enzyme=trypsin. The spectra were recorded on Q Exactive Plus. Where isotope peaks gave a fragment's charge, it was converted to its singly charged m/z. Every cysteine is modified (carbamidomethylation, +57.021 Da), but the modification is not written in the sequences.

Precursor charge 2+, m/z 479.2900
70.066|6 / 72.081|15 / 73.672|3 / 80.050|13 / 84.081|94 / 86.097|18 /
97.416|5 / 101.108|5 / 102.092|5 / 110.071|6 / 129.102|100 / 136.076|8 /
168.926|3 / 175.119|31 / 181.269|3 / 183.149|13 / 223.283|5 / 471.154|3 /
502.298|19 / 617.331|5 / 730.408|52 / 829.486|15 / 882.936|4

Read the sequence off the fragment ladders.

Precursor m/z = 479.2900, charge = 2+, neutral mass = 956.565 Da.

y ladder, read from the C-terminal end, beginning with water plus a proton (19.018):
y1 175.119: +156.101 = R
y(n) 502.298: +327.179 = a stretch of undetermined residues
y(n) 617.331: +115.033 = D
y(n) 730.408: +113.077 = L/I
y(n) 829.486: +99.078 = V
Intact peptide (MH+) less the final y ion: 128.09 = K

The steps fix KVLD[327.179]R, where a mass stands for residues that they leave open. Read L as L or I.

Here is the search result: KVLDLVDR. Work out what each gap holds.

The gap of 327.179 is LVD, calculated 327.179.
Calculated mass 956.565 Da; observed 956.565 Da.

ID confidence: 99%
Marked peaks:
  72.081 Imm-V
  84.081 Imm-K-NH3
  86.097 Imm-L/I
  101.108 a1
  175.119 y1
  502.298 y4
  617.331 y5
  730.408 y6
  829.486 y7